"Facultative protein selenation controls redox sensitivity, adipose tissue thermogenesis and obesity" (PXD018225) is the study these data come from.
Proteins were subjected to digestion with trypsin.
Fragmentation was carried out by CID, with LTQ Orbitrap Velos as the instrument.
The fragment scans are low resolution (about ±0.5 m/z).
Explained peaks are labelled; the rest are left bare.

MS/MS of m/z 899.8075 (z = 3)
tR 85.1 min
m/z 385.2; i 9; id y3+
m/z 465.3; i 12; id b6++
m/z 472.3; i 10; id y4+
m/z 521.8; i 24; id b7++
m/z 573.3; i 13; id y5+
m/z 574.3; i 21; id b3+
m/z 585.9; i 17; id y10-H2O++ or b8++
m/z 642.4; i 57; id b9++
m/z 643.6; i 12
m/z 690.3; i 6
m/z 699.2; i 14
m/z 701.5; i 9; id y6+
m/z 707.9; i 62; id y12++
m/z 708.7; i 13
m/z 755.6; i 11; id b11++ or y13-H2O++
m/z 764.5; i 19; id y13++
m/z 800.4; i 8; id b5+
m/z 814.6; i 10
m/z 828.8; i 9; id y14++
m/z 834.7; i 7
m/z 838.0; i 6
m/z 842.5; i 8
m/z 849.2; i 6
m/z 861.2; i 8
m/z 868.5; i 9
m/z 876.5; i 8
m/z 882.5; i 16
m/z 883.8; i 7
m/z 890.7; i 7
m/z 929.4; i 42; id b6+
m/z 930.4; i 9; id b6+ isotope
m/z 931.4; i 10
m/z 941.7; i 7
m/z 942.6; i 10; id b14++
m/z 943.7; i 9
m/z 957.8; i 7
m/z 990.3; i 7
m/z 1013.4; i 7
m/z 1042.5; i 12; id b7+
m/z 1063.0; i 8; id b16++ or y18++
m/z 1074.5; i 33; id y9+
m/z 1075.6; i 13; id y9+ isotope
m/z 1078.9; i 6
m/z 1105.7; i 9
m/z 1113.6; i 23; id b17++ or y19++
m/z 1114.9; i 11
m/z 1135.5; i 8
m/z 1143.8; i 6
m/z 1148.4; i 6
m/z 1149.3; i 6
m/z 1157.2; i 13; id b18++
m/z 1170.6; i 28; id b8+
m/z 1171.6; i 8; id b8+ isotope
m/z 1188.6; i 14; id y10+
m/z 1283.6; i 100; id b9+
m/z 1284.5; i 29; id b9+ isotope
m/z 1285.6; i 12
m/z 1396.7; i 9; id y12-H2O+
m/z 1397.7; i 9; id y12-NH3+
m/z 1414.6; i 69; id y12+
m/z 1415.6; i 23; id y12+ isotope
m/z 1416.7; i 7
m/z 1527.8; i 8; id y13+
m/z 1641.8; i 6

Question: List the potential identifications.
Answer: (+229.16)-ENTPEELQLPENPYLQTSPLR (99%)

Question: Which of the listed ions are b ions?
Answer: b3, b5, b6, b7, b8, b9, b14 and b18.